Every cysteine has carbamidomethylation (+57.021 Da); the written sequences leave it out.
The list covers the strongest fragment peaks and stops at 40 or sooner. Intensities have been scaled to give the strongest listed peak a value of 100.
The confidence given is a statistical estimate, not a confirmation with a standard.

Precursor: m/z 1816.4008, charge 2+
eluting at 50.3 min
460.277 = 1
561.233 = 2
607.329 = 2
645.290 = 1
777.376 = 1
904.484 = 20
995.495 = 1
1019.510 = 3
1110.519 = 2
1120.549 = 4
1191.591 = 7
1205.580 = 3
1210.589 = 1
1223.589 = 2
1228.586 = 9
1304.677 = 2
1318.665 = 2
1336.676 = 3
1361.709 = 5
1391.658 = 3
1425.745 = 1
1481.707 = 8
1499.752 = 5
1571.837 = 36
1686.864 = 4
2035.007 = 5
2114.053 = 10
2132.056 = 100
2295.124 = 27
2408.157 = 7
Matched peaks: 2132.056: y21, 1571.837: y15, 2295.124: y22, 904.484: y8, 2114.053: y21-H2O, 1191.591: y11, 2035.007: y20, 1499.752: b15, 1361.709: y13, 1686.864: y16, 1120.549: y10, 1336.676: b14, 1205.580: b13-H2O, 1019.510: y9, 1318.665: y25^2+, 1223.589: b13, 1110.519: b12, 561.233: internal-PGGSFD, 1304.677: y12, 995.495: b11, 645.290: internal-PEAFAE, 460.277: y4
Peptide matches:
- VAGNGPLGEAEDLLYPGGSFDPLGLATDPEAFAELK with an M+1 precursor	90%
Modified residues: none | Bonds covered: 15 of 35 | Observed mass: 3630.787 Da (M+1 peak)

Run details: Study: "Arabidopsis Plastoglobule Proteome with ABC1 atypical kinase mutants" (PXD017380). Origin (species): Arabidopsis thaliana. Conditions of this sample: strain: Col-0; time: 2.5 weeks growth; medium: soil, 16 hour photoperiod. The digest was prepared with trypsin. MS/MS acquired on Q Exactive.